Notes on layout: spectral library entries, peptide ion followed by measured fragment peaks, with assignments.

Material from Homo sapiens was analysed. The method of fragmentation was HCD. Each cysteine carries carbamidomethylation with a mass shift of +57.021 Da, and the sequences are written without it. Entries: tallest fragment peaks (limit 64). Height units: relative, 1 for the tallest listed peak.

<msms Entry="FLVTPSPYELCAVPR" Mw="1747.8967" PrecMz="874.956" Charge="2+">
<mzs>101.07 102.06 110.07 120.08 129.10 130.09 136.08 143.12 147.11 157.10 157.13 171.11 173.13 175.12 185.09 199.11 201.12 211.14 233.17 249.16 261.16 272.17 286.14 290.15 341.22 360.23 392.29 408.29 410.31 426.30 428.32 442.29 444.31 446.33 460.31 462.32 464.34 552.78 593.36 595.38 602.31 609.36 611.37 629.38 655.34 656.85 682.29 683.30 684.31 715.39 795.47 831.48 844.45 845.42 857.46 1007.49 1104.55 1191.60 1192.58 1288.64 1389.69 1390.67 1488.76 1489.76</mzs>
<intensities>0.05 0.05 0.31 0.57 0.35 0.05 0.33 0.11 0.14 0.05 0.05 0.11 0.12 0.19 0.13 0.05 0.26 0.05 0.48 0.14 0.69 0.19 0.11 0.15 0.11 0.15 0.13 0.05 0.13 0.21 0.10 0.11 0.40 0.13 0.06 0.25 0.12 0.17 0.05 0.05 0.05 0.06 0.41 0.10 0.05 0.05 0.06 0.13 0.16 0.12 0.09 0.05 0.07 0.04 0.05 0.05 0.30 0.17 0.10 1.00 0.25 0.13 0.05 0.05</intensities>
<ann>"" "imm(E)" "" "imm(F)" "" "" "imm(Y)" "int(AV-CO)" "" "int(PS-CO)" "" "int(AV)" "int(VT-CO)" "y(1)" "int(PS)" "int(TP)" "int(VT)" "" "a(2)" "" "b(2)" "y(2)" "int(TPS)" "" "" "b(3)" "" "" "" "" "" "" "" "" "" "" "" "y(9)(2+)" "" "" "y(5)" "" "" "" "" "" "" "" "" "y(6)" "" "" "y(7)" "" "" "y(8)" "y(9)" "y(10)" "" "y(11)" "y(12)" "" "y(13)" "y(13)+i"</ann>
</msms>
Confidence in the match: 99%

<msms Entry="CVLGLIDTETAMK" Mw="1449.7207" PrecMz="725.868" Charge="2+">
<mzs>101.07 102.06 104.05 110.07 115.09 120.08 127.09 129.10 130.07 130.09 133.04 136.08 141.10 143.08 143.12 147.11 155.08 157.13 158.09 159.08 159.09 169.10 169.13 170.06 171.11 173.13 175.12 183.11 183.15 185.17 187.09 187.14 197.13 199.18 200.14 201.12 212.10 213.09 213.16 215.09 215.14 217.08 227.18 228.13 232.11 242.15 243.13 244.17 260.11 267.15 278.15 341.22 373.19 430.21 450.24 500.19 509.26 680.32 680.51 795.36 908.44 1021.52 1078.55 1191.63</mzs>
<intensities>0.10 0.07 0.05 0.19 0.03 0.58 0.02 0.37 0.08 0.10 0.11 0.26 0.12 0.03 0.16 0.17 0.03 0.07 0.02 0.02 0.13 0.10 0.06 0.05 0.07 0.06 0.16 0.06 0.06 0.03 0.03 0.06 0.06 0.07 0.03 0.10 0.03 0.03 0.03 0.09 0.09 0.03 0.02 0.03 1.00 0.03 0.03 0.09 0.43 0.09 0.03 0.06 0.07 0.06 0.08 0.03 0.07 0.10 0.03 0.12 0.15 0.03 0.25 0.19</intensities>
<ann>"" "imm(E)" "imm(M)" "" "" "" "" "y(1)-H2O" "" "y(1)-NH3" "a(1)" "" "" "" "int(LG-CO)" "y(1)" "" "" "" "" "" "" "" "" "int(LG)" "" "" "" "" "int(VL-CO)" "" "" "" "int(LI-CO)" "" "" "" "" "int(VL)" "" "" "int(DT)" "int(LI)" "" "a(2)" "" "" "" "b(2)" "" "y(2)" "" "b(3)" "b(4)" "y(4)" "" "" "" "" "y(7)" "y(8)" "y(9)" "y(10)" "y(11)"</ann>
</msms>
Confidence in the match: 99%

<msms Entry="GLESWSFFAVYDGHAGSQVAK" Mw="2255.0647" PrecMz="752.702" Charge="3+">
<mzs>110.07 120.08 129.10 130.07 130.09 136.08 143.12 147.11 159.09 171.11 199.07 207.11 218.15 219.11 235.11 251.12 274.12 279.12 294.18 295.15 300.16 366.18 369.18 382.18 387.19 435.21 453.22 545.28 566.78 589.34 616.31 620.27 624.77 638.76 651.83 660.38 719.33 725.37 742.38 746.68 798.90 801.39 833.41 840.44 842.42 854.45 866.41 915.42 935.46 935.95 969.48 978.98 979.48 981.92 986.45 989.48 1008.48 1043.50 1132.55 1139.46 1231.62 1302.65 1449.72 1450.70</mzs>
<intensities>0.19 0.32 0.24 0.11 0.11 0.19 1.00 0.24 0.27 0.67 0.10 0.10 0.15 0.09 0.14 0.09 0.13 0.08 0.27 0.11 0.15 0.13 0.09 0.18 0.09 0.09 0.20 0.09 0.19 0.21 0.27 0.14 0.08 0.16 0.33 0.27 0.13 0.36 0.24 0.09 0.32 0.24 0.09 0.09 0.60 0.38 0.28 0.13 0.14 0.16 0.36 0.17 0.31 0.08 0.09 0.09 0.13 0.10 0.74 0.10 0.29 0.30 0.14 0.12</intensities>
<ann>"imm(H)" "imm(F)" "y(1)-H2O" "" "y(1)-NH3" "imm(Y)" "a(2)" "y(1)" "imm(W)" "b(2)" "" "int(SF-CO)" "y(2)" "int(FA)" "int(SF)" "" "int(SW)" "" "" "int(FF)" "b(3)" "int(FFA)" "b(4)-H2O" "int(SFF)" "b(4)" "" "int(SFFA)" "" "y(11)(2+)" "y(6)" "y(12)(2+)" "" "" "" "y(13)(2+)" "y(7)" "" "y(14)(2+)" "" "" "y(15)(2+)" "" "y(16)-H2O(2+)" "" "y(16)(2+)" "y(9)" "" "" "y(17)(2+)" "" "y(10)" "y(18)(2+)" "y(18)(2+)+i" "" "" "" "" "y(19)(2+)" "y(11)" "" "y(12)" "y(13)" "y(14)" ""</ann>
</msms>
Confidence in the match: 99%

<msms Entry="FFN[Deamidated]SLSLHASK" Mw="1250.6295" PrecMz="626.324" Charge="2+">
<mzs>110.07 120.07 120.08 125.67 129.10 136.08 143.81 147.11 149.02 156.08 161.06 168.62 187.14 213.10 215.14 221.09 229.12 234.14 242.15 267.15 268.78 294.95 295.14 305.18 312.17 343.20 356.11 376.21 403.21 405.18 410.17 442.24 536.95 540.28 599.40 624.31 642.36 650.32 651.31 723.38 724.37 755.44 797.38 842.48 910.46 939.50 948.79 957.50 1096.49 1157.72</mzs>
<intensities>0.07 0.04 0.75 0.03 0.05 0.03 0.03 0.06 0.03 0.18 0.04 0.04 0.10 0.23 0.04 0.04 0.04 0.07 0.04 1.00 0.06 0.21 0.28 0.07 0.09 0.05 0.05 0.04 0.04 0.06 0.07 0.10 0.06 0.09 0.09 0.34 0.44 0.08 0.09 0.10 0.08 0.11 0.10 0.35 0.07 0.08 0.06 0.88 0.07 0.06</intensities>
<ann>"imm(H)" "" "imm(F)" "" "y(1)-H2O" "" "" "y(1)" "" "" "" "" "" "" "" "" "" "y(2)" "" "a(2)" "" "" "b(2)" "y(3)" "" "" "" "" "" "" "b(3)" "y(4)" "" "" "" "" "y(6)" "" "" "" "" "y(7)" "" "y(8)" "" "y(9)-H2O" "" "y(9)" "" ""</ann>
</msms>
Confidence in the match: 99%

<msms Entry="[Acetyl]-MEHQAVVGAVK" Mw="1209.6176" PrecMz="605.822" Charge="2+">
<mzs>110.07 129.10 130.09 146.07 147.11 174.06 183.11 221.11 228.14 228.17 246.18 249.10 266.13 267.11 299.17 299.21 327.21 370.25 374.24 377.16 395.17 398.24 412.17 419.21 431.59 431.64 436.24 437.25 437.76 438.24 440.16 447.71 454.77 457.19 462.25 473.31 501.78 509.28 510.29 512.78 516.22 517.21 526.30 534.24 568.22 572.38 596.82 597.31 621.25 639.26 643.42 663.37 710.33 720.32 738.33 753.47 754.45 771.48 837.40 894.42 908.54 948.44 965.46 1037.57</mzs>
<intensities>0.43 0.25 0.26 0.07 0.33 0.07 0.03 0.11 0.07 0.03 0.18 0.21 0.11 0.13 0.09 0.03 0.05 0.02 0.24 0.03 0.03 0.08 0.07 0.12 0.03 0.03 0.07 0.07 0.02 0.05 0.30 0.02 0.26 0.16 0.06 0.20 0.02 0.04 0.07 0.02 0.03 0.07 0.02 1.00 0.34 0.12 0.03 0.07 0.03 0.50 0.35 0.07 0.05 0.03 0.48 0.03 0.20 0.20 0.16 0.29 0.11 0.02 0.15 0.02</intensities>
<ann>"imm(H)" "y(1)-H2O" "y(1)-NH3" "a(1)" "y(1)" "b(1)" "" "" "int(VGA)" "y(2)-H2O" "y(2)" "int(EH-H2O)" "int(HQ)" "int(EH)" "int(QAV)" "" "int(AVVG)" "" "y(4)" "int(EHQ-H2O)" "int(EHQ)" "int(QAVV)" "a(3)" "b(7)(2+)" "" "" "int(HQAV)" "" "" "" "b(3)" "b(8)(2+)" "y(9)(2+)" "" "" "y(5)" "" "" "y(10)-H2O(2+)" "" "" "" "" "" "b(4)" "y(6)" "precursor-H2O(2+)" "precursor-NH3(2+)" "b(5)-H2O" "b(5)" "y(7)" "" "a(6)" "b(6)-H2O" "b(6)" "" "y(8)-NH3" "y(8)" "b(7)" "b(8)" "y(9)" "b(9)-NH3" "b(9)" ""</ann>
</msms>
Confidence in the match: 99%